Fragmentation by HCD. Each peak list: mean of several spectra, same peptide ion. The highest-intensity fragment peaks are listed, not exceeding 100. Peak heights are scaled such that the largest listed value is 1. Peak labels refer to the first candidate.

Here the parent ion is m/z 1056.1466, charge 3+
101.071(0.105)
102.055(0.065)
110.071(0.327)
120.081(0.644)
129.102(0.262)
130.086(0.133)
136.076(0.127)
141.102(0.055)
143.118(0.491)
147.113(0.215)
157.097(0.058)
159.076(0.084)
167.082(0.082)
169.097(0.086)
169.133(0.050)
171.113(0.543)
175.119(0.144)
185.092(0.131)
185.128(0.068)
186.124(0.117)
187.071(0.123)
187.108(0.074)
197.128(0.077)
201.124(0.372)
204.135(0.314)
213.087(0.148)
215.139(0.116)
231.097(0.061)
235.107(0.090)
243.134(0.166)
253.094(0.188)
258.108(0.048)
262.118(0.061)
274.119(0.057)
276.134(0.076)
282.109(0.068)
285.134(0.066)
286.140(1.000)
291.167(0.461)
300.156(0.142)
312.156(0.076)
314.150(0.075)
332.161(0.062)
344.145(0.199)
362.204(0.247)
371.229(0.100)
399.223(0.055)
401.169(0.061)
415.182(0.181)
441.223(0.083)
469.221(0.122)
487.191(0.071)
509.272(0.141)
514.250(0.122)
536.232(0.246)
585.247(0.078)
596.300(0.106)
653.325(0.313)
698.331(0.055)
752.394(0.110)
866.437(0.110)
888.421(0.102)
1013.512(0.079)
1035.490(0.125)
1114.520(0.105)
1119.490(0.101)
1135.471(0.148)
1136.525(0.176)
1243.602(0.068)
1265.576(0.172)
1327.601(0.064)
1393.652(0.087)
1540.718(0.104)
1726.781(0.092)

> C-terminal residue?
The residue is lysine (K).

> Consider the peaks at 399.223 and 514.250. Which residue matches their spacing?
Taking the difference yields 115.027, in agreement with aspartate (D), residue mass 115.027.

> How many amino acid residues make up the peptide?
Its length is 29 residues.

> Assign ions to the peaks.
Imm-Q at 101.07; Imm-E at 102.06; Imm-H at 110.07; Imm-F at 120.08; y1-H2O at 129.10; y1-NH3 at 130.09; a2 at 143.12; y1 at 147.11; internal VG at 157.10; internal AS at 159.08; internal PS-H2O at 167.08; b2 at 171.11; internal PS at 185.09; y2-H2O at 186.12; internal AD at 187.07; y2-NH3 at 187.11; internal LT-H2O at 197.13; y2 at 204.14; internal DP at 213.09; internal LT at 215.14; internal TE at 231.10; internal SF at 235.11; internal HD at 253.09; internal FN at 262.12; internal FQ at 276.13; internal FH at 285.13; b3 at 286.14; y3 at 291.17; internal ADL at 300.16; internal PSF-H2O at 314.15; internal PSF at 332.16; internal DLD at 344.15; y4 at 362.20; a4 at 371.23; b4 at 399.22; internal ADLD at 415.18; internal PSFH at 469.22; internal SFHD at 487.19; y5 at 509.27; b5 at 514.25; y6 at 596.30; y7 at 653.33; b7 at 698.33; y8 at 752.39; y9 at 866.44; y10 at 1013.51; y19²⁺ at 1035.49; y12 at 1265.58; y13 at 1393.65; y14 at 1540.72; y16 at 1726.78

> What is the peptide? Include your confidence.
VADLDPSFHDLTEADFQETFNVGSFASGK plus a sodium ion in place of a proton (+21.982 Da), site not determined (very high, 99%)